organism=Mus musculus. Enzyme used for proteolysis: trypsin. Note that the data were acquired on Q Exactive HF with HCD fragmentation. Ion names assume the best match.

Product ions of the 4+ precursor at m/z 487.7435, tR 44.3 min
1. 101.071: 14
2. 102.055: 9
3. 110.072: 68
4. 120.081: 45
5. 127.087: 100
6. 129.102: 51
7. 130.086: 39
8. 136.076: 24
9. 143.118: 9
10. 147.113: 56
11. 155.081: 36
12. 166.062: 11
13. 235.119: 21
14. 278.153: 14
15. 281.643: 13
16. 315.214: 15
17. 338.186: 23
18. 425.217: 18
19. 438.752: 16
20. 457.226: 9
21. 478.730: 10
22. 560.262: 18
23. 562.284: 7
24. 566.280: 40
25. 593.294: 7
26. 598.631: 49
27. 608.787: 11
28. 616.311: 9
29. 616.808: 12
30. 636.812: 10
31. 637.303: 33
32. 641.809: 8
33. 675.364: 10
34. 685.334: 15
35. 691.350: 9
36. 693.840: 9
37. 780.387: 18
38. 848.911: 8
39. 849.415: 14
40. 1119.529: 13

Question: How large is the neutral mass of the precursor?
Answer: From (m/z − 1.00728) × 4 we get 1946.945 Da.

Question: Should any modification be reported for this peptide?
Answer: None to report.

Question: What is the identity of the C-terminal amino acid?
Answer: Lysine, K.

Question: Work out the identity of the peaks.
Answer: 147.11: y1, 278.15: y2, 425.22: y3, 562.28: y4, 281.64: y4²⁺, 675.36: y5, 338.19: y5²⁺, 780.39: y12²⁺, 848.91: y13²⁺, 566.28: y13³⁺, 598.63: y14³⁺, 155.08: b2, 637.30: b11²⁺, 693.84: b12²⁺, 129.10: y1-H2O, 130.09: y1-NH3, 685.33: b12-NH3²⁺, 127.09: a2, 235.12: internal PH, 457.23: internal EVDL, 101.07: immonium Q, 102.06: immonium E, 110.07: immonium H, 120.08: immonium F, 849.42: y13²⁺+i

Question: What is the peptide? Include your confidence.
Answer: GPPHQQEREVDLHFMK 0.99

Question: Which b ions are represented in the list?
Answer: b2, b11 and b12.

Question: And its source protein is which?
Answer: Sodium-driven chloride bicarbonate exchanger (Slc4a10, Q5DTL9), residues 308 to 323.

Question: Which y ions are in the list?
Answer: y1, y2, y3, y4, y5, y12, y13 and y14.